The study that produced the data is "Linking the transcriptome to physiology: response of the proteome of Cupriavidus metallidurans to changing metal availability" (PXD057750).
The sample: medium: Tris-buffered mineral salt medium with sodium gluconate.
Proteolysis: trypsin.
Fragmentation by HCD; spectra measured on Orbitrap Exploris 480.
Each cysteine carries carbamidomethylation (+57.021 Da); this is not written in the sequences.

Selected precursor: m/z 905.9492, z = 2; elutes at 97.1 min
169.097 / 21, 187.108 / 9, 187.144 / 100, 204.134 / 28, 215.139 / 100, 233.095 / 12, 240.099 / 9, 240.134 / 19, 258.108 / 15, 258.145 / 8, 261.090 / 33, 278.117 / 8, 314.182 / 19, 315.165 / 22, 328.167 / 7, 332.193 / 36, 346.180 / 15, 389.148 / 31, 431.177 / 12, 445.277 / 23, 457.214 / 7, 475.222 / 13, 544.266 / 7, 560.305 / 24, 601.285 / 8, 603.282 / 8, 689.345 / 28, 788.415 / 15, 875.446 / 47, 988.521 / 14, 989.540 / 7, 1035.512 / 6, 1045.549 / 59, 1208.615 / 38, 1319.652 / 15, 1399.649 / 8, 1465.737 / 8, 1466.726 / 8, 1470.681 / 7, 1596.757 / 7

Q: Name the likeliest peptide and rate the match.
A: TLMEQYGLSVEDIQGK
Match confidence: 0.99
Other possibilities: nothing close

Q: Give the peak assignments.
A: 187.11 y(2)-NH3, 187.14 a(2), 204.13 y(2), 215.14 b(2), 233.10 int. ME-CO, 240.10 int. EQ-H2O, 240.13 int. GLS-H2O, 258.11 int. EQ, 258.15 int. GLS, 261.09 int. ME, 314.18 y(3)-H2O, 315.17 y(3)-NH3, 328.17 b(3)-H2O, 332.19 y(3), 346.18 b(3), 389.15 int. MEQ, 431.18 int. SVED, 445.28 y(4), 457.21 b(4)-H2O, 475.22 b(4), 560.31 y(5), 603.28 b(5), 689.35 y(6), 788.42 y(7), 875.45 y(8), 1045.55 y(10), 1208.62 y(11), 1319.65 y(12)-NH3, 1596.76 y(14)

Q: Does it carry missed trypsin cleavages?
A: None present.

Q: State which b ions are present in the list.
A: b2, b3, b4 and b5.

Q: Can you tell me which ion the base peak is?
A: m/z 187.144 = a(2); the first 2 residues (TL), charge 1+, minus CO.